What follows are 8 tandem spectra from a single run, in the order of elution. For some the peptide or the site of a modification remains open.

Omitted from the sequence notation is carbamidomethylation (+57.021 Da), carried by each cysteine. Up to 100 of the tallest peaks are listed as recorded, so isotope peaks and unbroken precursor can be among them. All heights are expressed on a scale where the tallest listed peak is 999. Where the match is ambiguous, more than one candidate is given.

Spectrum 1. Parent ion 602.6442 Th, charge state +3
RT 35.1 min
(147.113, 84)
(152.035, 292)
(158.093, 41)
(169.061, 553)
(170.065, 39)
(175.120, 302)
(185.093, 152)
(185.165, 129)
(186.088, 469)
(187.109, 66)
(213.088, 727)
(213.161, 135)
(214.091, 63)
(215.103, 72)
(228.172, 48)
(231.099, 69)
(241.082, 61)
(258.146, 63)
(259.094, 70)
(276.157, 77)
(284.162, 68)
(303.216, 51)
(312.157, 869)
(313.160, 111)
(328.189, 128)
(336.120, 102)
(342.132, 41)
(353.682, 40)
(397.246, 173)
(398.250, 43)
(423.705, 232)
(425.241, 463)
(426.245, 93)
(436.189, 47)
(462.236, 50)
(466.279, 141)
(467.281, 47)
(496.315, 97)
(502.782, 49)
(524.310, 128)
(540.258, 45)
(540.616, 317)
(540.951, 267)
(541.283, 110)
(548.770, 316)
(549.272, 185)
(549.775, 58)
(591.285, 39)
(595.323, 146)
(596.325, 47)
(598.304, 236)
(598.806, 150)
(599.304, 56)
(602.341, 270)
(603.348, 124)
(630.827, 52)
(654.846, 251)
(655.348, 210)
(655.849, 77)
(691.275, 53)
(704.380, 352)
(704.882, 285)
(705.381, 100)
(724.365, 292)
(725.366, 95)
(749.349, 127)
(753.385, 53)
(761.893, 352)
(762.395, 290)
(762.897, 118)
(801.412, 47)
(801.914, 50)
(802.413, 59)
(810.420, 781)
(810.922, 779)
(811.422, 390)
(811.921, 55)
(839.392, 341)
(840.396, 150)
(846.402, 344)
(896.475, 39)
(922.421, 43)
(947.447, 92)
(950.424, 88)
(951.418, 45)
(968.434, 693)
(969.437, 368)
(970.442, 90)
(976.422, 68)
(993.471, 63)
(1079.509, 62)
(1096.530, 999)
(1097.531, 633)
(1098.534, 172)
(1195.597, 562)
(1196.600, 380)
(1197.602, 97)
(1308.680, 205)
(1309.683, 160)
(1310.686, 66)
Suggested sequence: GQPDVLVKEDEEYKR selected as M+1
Assignment confidence: confident
Not ruled out: none
Modifications: none
Bonds covered: 13 of 14
Species: Zalophus californianus
Order not fixed by the main ion series: G1-Q2
Assignments: 158.093 a2 | 169.061 b2-NH3 | 170.065 b2-NH3 M+1 | 175.120 y1 | 185.093 int. PD-CO | 185.165 int. VL-CO | 186.088 b2 | 187.109 int. DV-CO | 213.088 int. PD | 213.161 int. VL | 214.091 int. PD M+1 | 215.103 int. DV | 228.172 int. VK | 231.099 int. EE-CO | 241.082 int. EE-H2O | 258.146 int. KE | 259.094 int. EE | 303.216 y2 | 312.157 int. PDV | 313.160 int. PDV M+1 | 328.189 int. DVL | 353.682 y5-H2O++ | 425.241 int. PDVL | 426.245 int. PDVL M+1 | 466.279 y3 | 467.281 y3 M+1 | 524.310 int. PDVLV | 540.258 y8-NH3++ | 540.616 y13+++ | 540.951 y13+++ M+1 | 541.283 y13+++ M+2 | 548.770 y8++ | 549.272 y8++ M+1 | 549.775 y8++ M+2 | 595.323 y4 | 596.325 y4 M+1 | 598.304 y9++ | 598.806 y9++ M+1 | 599.304 y9++ M+2 | 654.846 y10++ | 655.348 y10++ M+1 | 655.849 y10++ M+2 | 704.380 y11++ | 704.882 y11++ M+1 | 705.381 y11++ M+2 | 724.365 y5 | 725.366 y5 M+1 | 753.385 y12-NH3++ | 761.893 y12++ | 762.395 y12++ M+1 | 762.897 y12++ M+2 | 801.412 y13-H2O++ | 801.914 y13-H2O++ M+1 | 802.413 y13-H2O++ M+2 | 810.420 y13++ | 810.922 y13++ M+1 | 811.422 y13++ M+2 | 811.921 y13++ M+3 | 839.392 y6 | 840.396 y6 M+1 | 950.424 y7-H2O | 968.434 y7 | 969.437 y7 M+1 | 970.442 y7 M+2 | 1079.509 y8-NH3 | 1096.530 y8 | 1097.531 y8 M+1 | 1098.534 y8 M+2 | 1195.597 y9 | 1196.600 y9 M+1 | 1197.602 y9 M+2 | 1308.680 y10 | 1309.683 y10 M+1 | 1310.686 y10 M+2

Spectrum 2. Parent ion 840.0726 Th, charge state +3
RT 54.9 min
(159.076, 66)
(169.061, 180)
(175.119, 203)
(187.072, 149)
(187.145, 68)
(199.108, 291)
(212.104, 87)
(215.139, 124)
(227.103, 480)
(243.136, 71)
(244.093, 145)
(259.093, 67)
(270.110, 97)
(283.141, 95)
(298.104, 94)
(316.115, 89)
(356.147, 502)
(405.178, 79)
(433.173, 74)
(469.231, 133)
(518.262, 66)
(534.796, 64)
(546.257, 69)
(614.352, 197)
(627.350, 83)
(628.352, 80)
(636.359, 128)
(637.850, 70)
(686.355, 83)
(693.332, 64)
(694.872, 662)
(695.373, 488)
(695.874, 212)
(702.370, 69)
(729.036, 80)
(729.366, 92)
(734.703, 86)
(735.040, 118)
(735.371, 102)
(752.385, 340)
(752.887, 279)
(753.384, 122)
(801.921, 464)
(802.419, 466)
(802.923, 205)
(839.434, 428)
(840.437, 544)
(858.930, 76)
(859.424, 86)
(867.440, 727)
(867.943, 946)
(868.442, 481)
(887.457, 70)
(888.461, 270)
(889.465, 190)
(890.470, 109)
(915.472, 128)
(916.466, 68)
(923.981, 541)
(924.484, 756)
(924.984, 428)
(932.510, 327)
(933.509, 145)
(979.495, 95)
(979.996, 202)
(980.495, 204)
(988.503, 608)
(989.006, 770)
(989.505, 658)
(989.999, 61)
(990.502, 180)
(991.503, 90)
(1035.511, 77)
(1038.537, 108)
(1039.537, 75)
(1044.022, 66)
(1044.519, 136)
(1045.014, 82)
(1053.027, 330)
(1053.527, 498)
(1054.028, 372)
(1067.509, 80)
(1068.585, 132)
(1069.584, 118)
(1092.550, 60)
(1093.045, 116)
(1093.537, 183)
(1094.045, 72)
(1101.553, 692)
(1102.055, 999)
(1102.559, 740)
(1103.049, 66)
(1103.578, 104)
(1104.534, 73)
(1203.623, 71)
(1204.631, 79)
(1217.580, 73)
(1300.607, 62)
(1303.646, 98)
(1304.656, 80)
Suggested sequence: EGEPEELMVDNWRPAQPLHNR selected as M+1
Assignment confidence: confident
Not ruled out: none
Modifications: none
Bonds covered: 13 of 20
Species: Zalophus californianus
Order not fixed by the main ion series: E1-G2, W12-R13, P14-Q16, P17-N20
Assignments: 159.076 a2 | 169.061 b2-H2O | 175.119 y1 | 187.072 b2 | 199.108 int. EP-CO | 215.139 int. EL-CO | 227.103 int. EP | 243.136 int. EL | 259.093 int. EE | 298.104 b3-H2O | 316.115 b3 | 356.147 int. EPE | 469.231 int. PEEL | 636.359 y5 | 637.850 y10++ | 686.355 y11-NH3++ | 694.872 y11++ | 695.373 y11++ M+1 | 695.874 y11++ M+2 | 734.703 y18+++ | 735.040 y18+++ M+1 | 735.371 y18+++ M+2 | 752.385 y12++ | 752.887 y12++ M+1 | 753.384 y12++ M+2 | 801.921 y13++ | 802.419 y13++ M+1 | 802.923 y13++ M+2 | 858.930 y14-NH3++ | 859.424 y14-NH3++ M+1 | 867.440 y14++ | 867.943 y14++ M+1 | 868.442 y14++ M+2 | 923.981 y15++ | 924.484 y15++ M+1 | 924.984 y15++ M+2 | 932.510 y8 | 933.509 y8 M+1 | 979.495 y16-H2O++ | 979.996 y16-NH3++ | 980.495 y16-NH3++ M+1 | 988.503 y16++ | 989.006 y16++ M+1 | 989.505 y16++ M+2 | 989.999 y16++ M+3 | 1044.022 y17-H2O++ | 1044.519 y17-NH3++ | 1045.014 y17-NH3++ M+1 | 1053.027 y17++ | 1053.527 y17++ M+1 | 1054.028 y17++ M+2 | 1092.550 y18-H2O++ | 1093.045 y18-NH3++ | 1093.537 y18-NH3++ M+1 | 1094.045 y18-NH3++ M+2 | 1101.553 y18++ | 1102.055 y18++ M+1 | 1102.559 y18++ M+2

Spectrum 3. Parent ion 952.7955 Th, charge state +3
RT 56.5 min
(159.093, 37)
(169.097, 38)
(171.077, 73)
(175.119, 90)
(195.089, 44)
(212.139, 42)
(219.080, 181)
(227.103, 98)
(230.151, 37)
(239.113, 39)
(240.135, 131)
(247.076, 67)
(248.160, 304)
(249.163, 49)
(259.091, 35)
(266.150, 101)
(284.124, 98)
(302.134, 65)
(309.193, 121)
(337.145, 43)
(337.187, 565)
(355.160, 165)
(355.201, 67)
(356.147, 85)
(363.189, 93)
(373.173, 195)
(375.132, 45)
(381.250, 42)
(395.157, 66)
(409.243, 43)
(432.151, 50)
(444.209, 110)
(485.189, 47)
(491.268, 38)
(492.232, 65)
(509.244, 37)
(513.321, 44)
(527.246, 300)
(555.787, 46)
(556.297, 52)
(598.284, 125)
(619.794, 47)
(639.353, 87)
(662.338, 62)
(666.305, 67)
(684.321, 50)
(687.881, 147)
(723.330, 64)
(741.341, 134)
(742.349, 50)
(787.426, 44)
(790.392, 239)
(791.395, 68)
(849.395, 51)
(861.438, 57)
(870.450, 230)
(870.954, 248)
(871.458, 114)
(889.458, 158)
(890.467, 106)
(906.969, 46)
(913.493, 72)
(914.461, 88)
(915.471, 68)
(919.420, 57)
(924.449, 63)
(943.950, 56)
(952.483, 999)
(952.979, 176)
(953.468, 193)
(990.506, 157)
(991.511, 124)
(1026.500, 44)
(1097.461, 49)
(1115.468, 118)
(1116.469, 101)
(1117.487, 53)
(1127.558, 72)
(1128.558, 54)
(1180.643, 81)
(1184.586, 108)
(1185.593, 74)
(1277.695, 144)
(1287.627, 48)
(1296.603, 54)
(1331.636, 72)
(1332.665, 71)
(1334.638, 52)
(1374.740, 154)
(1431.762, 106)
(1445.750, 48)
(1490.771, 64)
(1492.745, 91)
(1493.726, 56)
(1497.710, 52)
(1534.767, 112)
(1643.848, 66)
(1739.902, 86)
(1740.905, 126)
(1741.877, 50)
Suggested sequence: DMQGPEEEKAPPTLFGHTVGAGLEDTK selected as M+2
Assignment confidence: confident
Not ruled out: none
Modifications: none
Bonds covered: 14 of 26
Species: Zalophus californianus
Order not fixed by the main ion series: D1-M2, P5-A10, P11-L14, G20-A21, G22-L23, T26-K27
Assignments: 219.080 a2 | 230.151 y2-H2O | 247.076 b2 | 248.160 y2 | 249.163 y2 M+1 | 266.150 int. APP | 284.124 int. GPE | 356.147 int. PEE | 363.189 y3 | 375.132 b3 | 409.243 int. PPTL | 432.151 b4 | 485.189 int. PEEE | 492.232 y4 | 662.338 y6 | 684.321 int. PEEEKA | 790.392 y8 | 791.395 y8 M+1 | 861.438 y17-H2O++ | 870.450 y17++ | 870.954 y17++ M+1 | 871.458 y17++ M+2 | 889.458 y9 | 890.467 y9 M+1 | 990.506 y10 | 991.511 y10 M+1 | 1097.461 b10-H2O | 1115.468 b10 | 1116.469 b10 M+1 | 1127.558 y11 | 1128.558 y11 M+1 | 1184.586 y12 | 1185.593 y12 M+1 | 1331.636 y13 | 1739.902 y17 | 1740.905 y17 M+1

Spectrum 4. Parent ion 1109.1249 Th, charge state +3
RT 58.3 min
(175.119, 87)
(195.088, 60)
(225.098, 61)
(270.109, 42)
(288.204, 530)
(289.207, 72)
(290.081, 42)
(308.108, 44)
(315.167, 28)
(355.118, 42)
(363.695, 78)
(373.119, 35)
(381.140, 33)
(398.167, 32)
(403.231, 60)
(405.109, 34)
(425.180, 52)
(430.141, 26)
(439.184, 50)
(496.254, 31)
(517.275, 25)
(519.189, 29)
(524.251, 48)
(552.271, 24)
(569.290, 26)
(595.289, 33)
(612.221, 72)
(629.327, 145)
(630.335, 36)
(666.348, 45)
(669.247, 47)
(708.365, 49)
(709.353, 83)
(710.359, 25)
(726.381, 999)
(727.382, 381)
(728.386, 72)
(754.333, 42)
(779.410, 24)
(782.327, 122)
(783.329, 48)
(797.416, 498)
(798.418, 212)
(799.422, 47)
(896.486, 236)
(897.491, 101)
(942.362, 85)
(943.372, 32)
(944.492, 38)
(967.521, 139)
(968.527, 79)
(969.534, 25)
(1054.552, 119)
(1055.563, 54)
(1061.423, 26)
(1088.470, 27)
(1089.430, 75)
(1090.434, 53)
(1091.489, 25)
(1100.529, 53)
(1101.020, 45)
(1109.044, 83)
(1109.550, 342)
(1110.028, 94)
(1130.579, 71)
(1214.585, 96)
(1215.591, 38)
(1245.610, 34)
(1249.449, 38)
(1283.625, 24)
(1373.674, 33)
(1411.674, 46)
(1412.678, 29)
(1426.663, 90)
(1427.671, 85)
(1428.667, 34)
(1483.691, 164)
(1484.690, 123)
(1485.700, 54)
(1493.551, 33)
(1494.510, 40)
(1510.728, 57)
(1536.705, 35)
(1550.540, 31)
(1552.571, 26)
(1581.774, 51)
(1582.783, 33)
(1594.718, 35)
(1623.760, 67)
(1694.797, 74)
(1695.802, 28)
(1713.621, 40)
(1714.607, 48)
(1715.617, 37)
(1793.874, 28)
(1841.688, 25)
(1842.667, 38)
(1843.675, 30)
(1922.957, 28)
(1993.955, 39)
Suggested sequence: GHCQEGLCFCEDGYQGPDCSAVAPPEDLR selected as M+1
Assignment confidence: probable
Not ruled out: none
Modifications: only the fixed ones
Bonds covered: 23 of 28
Species: Zalophus californianus
Order not fixed by the main ion series: G1-H2, Q4-E5, E11-D12, P17-D18, P25-E26
Assignments: 175.119 y1 | 195.088 b2 | 270.109 int. GPD | 288.204 y2 | 289.207 y2 M+1 | 290.081 int. CE | 308.108 int. CF | 315.167 y5++ | 355.118 b3 | 363.695 y6++ | 373.119 int. PDC | 398.167 int. QGPD | 403.231 y3 | 405.109 int. CED | 430.141 int. GPDC | 439.184 int. PPED | 552.271 int. PPEDL | 612.221 b5 | 629.327 y5 | 630.335 y5 M+1 | 669.247 b6 | 708.365 y6-H2O | 709.353 y6-NH3 | 710.359 y6-NH3 M+1 | 726.381 y6 | 727.382 y6 M+1 | 728.386 y6 M+2 | 754.333 a7 | 779.410 y7-H2O | 782.327 b7 | 783.329 b7 M+1 | 797.416 y7 | 798.418 y7 M+1 | 799.422 y7 M+2 | 896.486 y8 | 897.491 y8 M+1 | 942.362 b8 | 943.372 b8 M+1 | 967.521 y9 | 968.527 y9 M+1 | 969.534 y9 M+2 | 1054.552 y10 | 1055.563 y10 M+1 | 1089.430 b9 | 1090.434 b9 M+1 | 1214.585 y11 | 1215.591 y11 M+1 | 1249.449 b10 | 1426.663 y13 | 1427.671 y13 M+1 | 1428.667 y13 M+2 | 1483.691 y14 | 1484.690 y14 M+1 | 1485.700 y14 M+2 | 1493.551 b12 | 1550.540 b13 | 1594.718 y15-NH3 | 1713.621 b14 | 1841.688 b15

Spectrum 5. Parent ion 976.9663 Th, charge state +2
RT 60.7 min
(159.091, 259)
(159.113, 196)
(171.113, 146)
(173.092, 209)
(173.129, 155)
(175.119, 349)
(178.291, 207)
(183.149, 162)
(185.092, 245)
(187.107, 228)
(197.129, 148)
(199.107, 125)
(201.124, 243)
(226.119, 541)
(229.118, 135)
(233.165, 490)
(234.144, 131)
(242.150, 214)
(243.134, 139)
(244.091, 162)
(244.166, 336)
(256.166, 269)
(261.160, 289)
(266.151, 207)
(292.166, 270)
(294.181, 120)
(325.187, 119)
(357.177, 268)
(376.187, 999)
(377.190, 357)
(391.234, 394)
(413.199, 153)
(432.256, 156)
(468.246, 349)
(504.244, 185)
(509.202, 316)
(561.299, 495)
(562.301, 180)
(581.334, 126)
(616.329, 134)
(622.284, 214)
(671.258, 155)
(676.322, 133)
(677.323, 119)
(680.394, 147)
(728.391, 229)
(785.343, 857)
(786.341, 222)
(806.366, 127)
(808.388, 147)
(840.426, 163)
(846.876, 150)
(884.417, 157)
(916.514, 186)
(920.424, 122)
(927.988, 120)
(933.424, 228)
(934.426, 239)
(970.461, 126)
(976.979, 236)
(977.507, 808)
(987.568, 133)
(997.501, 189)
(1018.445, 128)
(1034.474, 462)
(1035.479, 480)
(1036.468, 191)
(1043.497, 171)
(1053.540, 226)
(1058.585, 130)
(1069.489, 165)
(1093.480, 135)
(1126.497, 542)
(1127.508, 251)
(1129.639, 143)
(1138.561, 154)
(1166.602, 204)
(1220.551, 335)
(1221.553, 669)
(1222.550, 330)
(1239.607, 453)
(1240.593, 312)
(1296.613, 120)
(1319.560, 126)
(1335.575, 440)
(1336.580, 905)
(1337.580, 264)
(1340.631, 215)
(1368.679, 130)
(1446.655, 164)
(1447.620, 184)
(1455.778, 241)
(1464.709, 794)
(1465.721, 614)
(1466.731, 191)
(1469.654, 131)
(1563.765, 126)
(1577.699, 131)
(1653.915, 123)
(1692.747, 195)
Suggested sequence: IFDLQ(deam)DWTQEDEREK
Assignment confidence: possible
Not ruled out: IFDLQDWTQEDEREK selected as M+1 - unlikely
The extra dalton could be deamidation or an isotope peak.
Species: Zalophus californianus
Assignments under the best match: 159.091 immonium W | 233.165 a2 | 261.160 b2 | 376.187 b3 | 377.190 b3 M+1 | 432.256 y3 | 561.299 y4 | 562.301 y4 M+1 | 676.322 y5 | 677.323 y5 M+1 | 846.876 y13++ | 933.424 y7 | 934.426 y7 M+1 | 1034.474 y8 | 1035.479 y8 M+1 | 1220.551 y9 | 1335.575 y10 | 1447.620 y11-NH3 | 1577.699 y12 | 1692.747 y13

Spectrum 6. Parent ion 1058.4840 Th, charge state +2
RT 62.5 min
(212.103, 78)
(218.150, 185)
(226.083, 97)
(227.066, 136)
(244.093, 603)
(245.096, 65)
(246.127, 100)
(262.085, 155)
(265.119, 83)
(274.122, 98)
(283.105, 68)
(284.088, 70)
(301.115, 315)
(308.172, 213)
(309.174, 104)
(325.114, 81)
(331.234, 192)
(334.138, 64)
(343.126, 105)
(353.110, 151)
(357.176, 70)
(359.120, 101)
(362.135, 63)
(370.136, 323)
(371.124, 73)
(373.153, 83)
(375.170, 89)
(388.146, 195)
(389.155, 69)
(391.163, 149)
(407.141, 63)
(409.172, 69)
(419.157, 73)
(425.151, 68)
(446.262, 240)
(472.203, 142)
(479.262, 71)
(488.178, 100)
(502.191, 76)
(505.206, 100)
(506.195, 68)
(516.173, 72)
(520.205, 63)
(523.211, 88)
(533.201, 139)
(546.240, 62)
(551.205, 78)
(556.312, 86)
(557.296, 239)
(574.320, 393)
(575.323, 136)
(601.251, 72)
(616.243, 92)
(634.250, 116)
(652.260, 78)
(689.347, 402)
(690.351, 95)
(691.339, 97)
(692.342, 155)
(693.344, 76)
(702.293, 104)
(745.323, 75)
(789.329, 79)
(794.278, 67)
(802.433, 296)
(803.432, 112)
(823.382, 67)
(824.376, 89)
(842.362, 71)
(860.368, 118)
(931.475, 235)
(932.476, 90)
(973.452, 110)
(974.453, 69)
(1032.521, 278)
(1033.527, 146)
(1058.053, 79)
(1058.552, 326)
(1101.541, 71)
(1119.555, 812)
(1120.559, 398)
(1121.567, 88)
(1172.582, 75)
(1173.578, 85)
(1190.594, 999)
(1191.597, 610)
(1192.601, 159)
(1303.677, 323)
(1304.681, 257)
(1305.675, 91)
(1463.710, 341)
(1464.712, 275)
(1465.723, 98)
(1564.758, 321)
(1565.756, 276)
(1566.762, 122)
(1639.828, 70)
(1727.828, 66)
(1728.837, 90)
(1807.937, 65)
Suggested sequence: DQGSYTCIASTELDQDLAK selected as M+1
Assignment confidence: confident
Not ruled out: none
Modifications: only the fixed ones
Bonds covered: 16 of 18
Species: Zalophus californianus
Order not fixed by the main ion series: D1-Q2, A18-K19
Assignments: 218.150 y2 | 226.083 b2-H2O | 227.066 b2-NH3 | 244.093 b2 | 245.096 b2 M+1 | 246.127 int. CI-CO | 262.085 int. TC | 265.119 int. YT | 274.122 int. CI | 283.105 b3-H2O | 284.088 b3-NH3 | 301.115 b3 | 331.234 y3 | 357.176 int. LDQ | 359.120 int. DQD | 370.136 b4-H2O | 371.124 b4-NH3 | 375.170 int. TCI | 388.146 b4 | 407.141 int. YTC-H2O | 409.172 int. GSYT | 425.151 int. YTC | 446.262 y4 | 472.203 int. LDQD | 533.201 b5-H2O | 551.205 b5 | 556.312 y5-H2O | 557.296 y5-NH3 | 574.320 y5 | 575.323 y5 M+1 | 634.250 b6-H2O | 652.260 b6 | 689.347 y6 | 690.351 y6 M+1 | 794.278 b7-H2O | 802.433 y7 | 803.432 y7 M+1 | 931.475 y8 | 932.476 y8 M+1 | 1032.521 y9 | 1033.527 y9 M+1 | 1101.541 y10-H2O | 1119.555 y10 | 1120.559 y10 M+1 | 1121.567 y10 M+2 | 1172.582 y11-H2O | 1173.578 y11-H2O M+1 | 1190.594 y11 | 1191.597 y11 M+1 | 1192.601 y11 M+2 | 1303.677 y12 | 1304.681 y12 M+1 | 1305.675 y12 M+2 | 1463.710 y13 | 1464.712 y13 M+1 | 1465.723 y13 M+2 | 1564.758 y14 | 1565.756 y14 M+1 | 1566.762 y14 M+2 | 1727.828 y15 | 1728.837 y15 M+1

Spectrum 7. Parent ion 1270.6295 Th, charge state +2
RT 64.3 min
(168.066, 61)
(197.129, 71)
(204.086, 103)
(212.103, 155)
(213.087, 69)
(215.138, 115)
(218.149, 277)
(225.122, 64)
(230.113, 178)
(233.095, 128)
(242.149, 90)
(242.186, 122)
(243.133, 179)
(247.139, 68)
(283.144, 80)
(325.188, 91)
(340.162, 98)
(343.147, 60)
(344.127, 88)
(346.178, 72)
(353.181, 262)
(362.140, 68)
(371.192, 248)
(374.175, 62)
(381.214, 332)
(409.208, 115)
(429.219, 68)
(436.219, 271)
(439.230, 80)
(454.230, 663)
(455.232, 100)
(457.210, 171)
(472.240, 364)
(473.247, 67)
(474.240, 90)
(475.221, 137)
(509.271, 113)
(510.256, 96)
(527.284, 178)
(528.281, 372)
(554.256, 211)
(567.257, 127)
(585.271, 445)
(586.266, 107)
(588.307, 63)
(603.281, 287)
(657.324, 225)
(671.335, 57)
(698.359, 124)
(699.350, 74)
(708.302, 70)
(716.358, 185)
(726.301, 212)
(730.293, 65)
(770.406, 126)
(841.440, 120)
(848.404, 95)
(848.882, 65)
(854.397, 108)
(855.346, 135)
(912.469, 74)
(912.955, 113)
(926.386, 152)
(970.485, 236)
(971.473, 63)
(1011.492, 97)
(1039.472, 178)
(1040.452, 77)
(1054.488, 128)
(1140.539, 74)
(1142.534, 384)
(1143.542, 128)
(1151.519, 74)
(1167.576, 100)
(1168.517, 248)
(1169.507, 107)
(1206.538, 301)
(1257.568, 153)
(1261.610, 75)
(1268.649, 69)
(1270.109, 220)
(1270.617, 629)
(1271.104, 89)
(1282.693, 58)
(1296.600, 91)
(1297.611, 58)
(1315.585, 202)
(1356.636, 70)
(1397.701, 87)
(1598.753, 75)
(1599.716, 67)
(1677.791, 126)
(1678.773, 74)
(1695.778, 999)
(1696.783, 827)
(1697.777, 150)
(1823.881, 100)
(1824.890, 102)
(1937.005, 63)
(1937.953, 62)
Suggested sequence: ELQTMLKPGGQVDGDEALEFYAK selected as M+1
Assignment confidence: confident
Not ruled out: none
Modifications: none
Bonds covered: 17 of 22
Species: Zalophus californianus
Order not fixed by the main ion series: E1-L2, G9-Q11, G14-D15, A22-K23
Assignments: 212.103 int. PGG | 215.138 a2 | 218.149 y2 | 225.122 b2-H2O | 230.113 int. QT | 233.095 int. TM | 242.149 int. LQ | 242.186 int. LK | 243.133 b2 | 340.162 int. PGGQ | 346.178 int. TML | 353.181 b3-H2O | 371.192 b3 | 381.214 y3 | 439.230 int. PGGQV | 454.230 b4-H2O | 455.232 b4-H2O M+1 | 472.240 b4 | 473.247 b4 M+1 | 474.240 int. LQTM | 528.281 y4 | 554.256 int. PGGQVD | 585.271 b5-H2O | 603.281 b5 | 657.324 y5 | 698.359 b6-H2O | 699.350 b13++ | 716.358 b6 | 770.406 y6 | 841.440 y7 | 848.404 y16++ | 970.485 y8 | 1140.539 y21-NH3++ | 1142.534 y10 | 1143.542 y10 M+1 | 1257.568 y11 | 1261.610 parent-NH3++ | 1282.693 b12 | 1356.636 y12 | 1397.701 b13 | 1598.753 y15 | 1677.791 y16-H2O | 1678.773 y16-NH3 | 1695.778 y16 | 1696.783 y16 M+1 | 1697.777 y16 M+2 | 1823.881 y17 | 1824.890 y17 M+1

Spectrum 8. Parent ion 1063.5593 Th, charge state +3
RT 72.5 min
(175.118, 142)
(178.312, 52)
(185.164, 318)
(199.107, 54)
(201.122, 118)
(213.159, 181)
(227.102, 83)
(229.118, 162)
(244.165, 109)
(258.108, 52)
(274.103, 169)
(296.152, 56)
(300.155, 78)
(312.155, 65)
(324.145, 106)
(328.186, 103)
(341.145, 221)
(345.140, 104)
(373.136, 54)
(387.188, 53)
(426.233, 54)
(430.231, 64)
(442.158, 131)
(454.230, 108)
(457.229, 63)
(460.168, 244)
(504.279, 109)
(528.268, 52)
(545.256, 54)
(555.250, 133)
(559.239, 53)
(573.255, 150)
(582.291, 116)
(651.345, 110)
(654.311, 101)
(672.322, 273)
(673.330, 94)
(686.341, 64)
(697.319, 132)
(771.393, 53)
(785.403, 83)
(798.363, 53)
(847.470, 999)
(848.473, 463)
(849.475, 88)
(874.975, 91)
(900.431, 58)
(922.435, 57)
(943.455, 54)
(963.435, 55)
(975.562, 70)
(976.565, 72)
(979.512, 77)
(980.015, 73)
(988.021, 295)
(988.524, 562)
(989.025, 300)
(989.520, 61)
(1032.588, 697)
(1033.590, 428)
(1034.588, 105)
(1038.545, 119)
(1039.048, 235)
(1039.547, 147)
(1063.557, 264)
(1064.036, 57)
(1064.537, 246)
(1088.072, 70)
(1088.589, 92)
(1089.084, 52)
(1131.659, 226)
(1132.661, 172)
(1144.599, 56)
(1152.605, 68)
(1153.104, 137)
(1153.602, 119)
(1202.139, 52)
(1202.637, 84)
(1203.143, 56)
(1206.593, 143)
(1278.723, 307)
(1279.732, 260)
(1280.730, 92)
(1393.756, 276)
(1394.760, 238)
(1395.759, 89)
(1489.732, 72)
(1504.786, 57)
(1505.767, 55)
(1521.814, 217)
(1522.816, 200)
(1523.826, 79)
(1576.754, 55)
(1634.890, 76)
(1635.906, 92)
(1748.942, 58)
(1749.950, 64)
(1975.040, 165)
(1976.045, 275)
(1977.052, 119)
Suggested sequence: IVSGEADLVEVTPENLQDFVGKPVFTVER selected as M+1
Assignment confidence: confident
Not ruled out: none
Modifications: none
Bonds covered: 19 of 28
Species: Zalophus californianus
Order not fixed by the main ion series: I1-V2, S3-D7, P13-E14, P23-V24, T26-E28
Assignments: 175.118 y1 | 185.164 a2 | 199.107 int. TP | 201.122 int. VT | 213.159 b2 | 227.102 int. PE | 229.118 int. DL | 258.108 int. GEA | 274.103 int. SGE | 300.155 int. ADL | 328.186 int. DLV | 341.145 int. PEN | 345.140 int. SGEA | 373.136 int. GEAD | 454.230 int. PENL | 457.229 int. DLVE | 504.279 y4 | 582.291 int. PENLQ | 651.345 y5 | 654.311 b7-H2O | 672.322 b7 | 673.330 b7 M+1 | 697.319 int. PENLQD | 785.403 b8 | 847.470 y7 | 848.473 y7 M+1 | 849.475 y7 M+2 | 874.975 y15++ | 975.562 y8 | 976.565 y8 M+1 | 979.512 y17-NH3++ | 980.015 y17-NH3++ M+1 | 988.021 y17++ | 988.524 y17++ M+1 | 989.025 y17++ M+2 | 989.520 y17++ M+3 | 1032.588 y9 | 1033.590 y9 M+1 | 1034.588 y9 M+2 | 1038.545 y18++ | 1039.048 y18++ M+1 | 1039.547 y18++ M+2 | 1088.072 y19++ | 1131.659 y10 | 1132.661 y10 M+1 | 1152.605 y20++ | 1153.104 y20++ M+1 | 1153.602 y20++ M+2 | 1202.139 y21++ | 1202.637 y21++ M+1 | 1203.143 y21++ M+2 | 1278.723 y11 | 1279.732 y11 M+1 | 1280.730 y11 M+2 | 1393.756 y12 | 1394.760 y12 M+1 | 1395.759 y12 M+2 | 1504.786 y13-NH3 | 1521.814 y13 | 1522.816 y13 M+1 | 1523.826 y13 M+2 | 1634.890 y14 | 1635.906 y14 M+1 | 1748.942 y15 | 1749.950 y15 M+1 | 1975.040 y17 | 1976.045 y17 M+1 | 1977.052 y17 M+2

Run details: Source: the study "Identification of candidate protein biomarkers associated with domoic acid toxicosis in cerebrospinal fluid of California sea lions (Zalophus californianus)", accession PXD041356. The origin of the sample is Zalophus californianus. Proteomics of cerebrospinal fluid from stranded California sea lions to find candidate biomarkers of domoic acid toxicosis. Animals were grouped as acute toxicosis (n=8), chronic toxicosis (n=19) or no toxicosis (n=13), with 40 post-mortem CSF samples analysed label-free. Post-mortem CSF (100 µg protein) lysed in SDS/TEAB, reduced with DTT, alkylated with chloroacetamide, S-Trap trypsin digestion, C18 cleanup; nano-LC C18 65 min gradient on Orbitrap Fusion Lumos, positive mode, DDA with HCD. Sample conditions: material: cerebrospinal fluid; setting: stranded animals in rehabilitation, collected post-mortem. Protein cleavage by trypsin. The spectra were recorded on Orbitrap Fusion Lumos.